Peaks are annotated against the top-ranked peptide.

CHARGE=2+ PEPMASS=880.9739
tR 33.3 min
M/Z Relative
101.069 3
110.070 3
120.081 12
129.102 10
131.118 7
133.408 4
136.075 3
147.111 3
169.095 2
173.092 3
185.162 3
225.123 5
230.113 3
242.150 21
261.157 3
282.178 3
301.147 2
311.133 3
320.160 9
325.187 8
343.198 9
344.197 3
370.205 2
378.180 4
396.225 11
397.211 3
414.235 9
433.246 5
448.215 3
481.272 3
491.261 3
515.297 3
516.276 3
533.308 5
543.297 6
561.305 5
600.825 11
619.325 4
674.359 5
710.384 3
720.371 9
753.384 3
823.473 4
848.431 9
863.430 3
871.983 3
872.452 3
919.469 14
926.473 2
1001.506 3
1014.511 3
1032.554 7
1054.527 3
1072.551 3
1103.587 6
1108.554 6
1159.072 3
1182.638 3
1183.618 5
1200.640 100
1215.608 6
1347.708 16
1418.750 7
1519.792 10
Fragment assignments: 147.111 is y1 +K, 378.180 is y3 +CQ, 491.261 is y4 +L, 619.325 is y5 +Q, 720.371 is y6 +T, 848.431 is y7 +Q, 919.469 is y8 +A, 1032.554 is y9 +L, 1103.587 is y10 +A, 1200.640 is y11 +P, 600.825 is y11^2, 1347.708 is y12 +F, 674.359 is y12^2, 1418.750 is y13 +A, 1519.792 is y14 +T, 242.150 is b2 +LQ, 343.198 is b3 +T, 414.235 is b4 +A, 561.305 is b5 +F, 129.102 is y1-18, 1182.638 is y11-18, 1183.618 is y11-17, 225.123 is b2-17, 325.187 is b3-18, 396.225 is b4-18, 397.211 is b4-17, 543.297 is b5-18, 533.308 is a5, 872.452 is prec-17^2, 169.095 is int PA, 173.092 is int TA, 230.113 is int QT, 320.160 is int TAF, 101.069 is imm(Q), 120.081 is imm(F)
Interpretation: LQTAFPALAQTQLCQK (almost certain)
Modified residues: none
Formula: C78H129N21O23S
Precursor error: +2.4 ppm
Explained intensity: 78%
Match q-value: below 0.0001
From protein: Leucine--tRNA ligase (leuS, B2UM29)
Residues: 767-782
Taxon: Akkermansia muciniphila
Measured neutral mass: 1759.933 Da
Residues whose order the peaks leave open: L1-Q2, C14-Q15

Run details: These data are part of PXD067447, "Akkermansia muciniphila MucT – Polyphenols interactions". The sample was sourced from Akkermansia muciniphila ATCC BAA-835. Sample details: strain: MucT (ATCC BAA-835); material: cells; medium: basal medium; treatment: vehicle control; time: 21 h. Proteolysis: trypsin. Acquisition details: instrument Orbitrap Exploris 480, fragmentation HCD.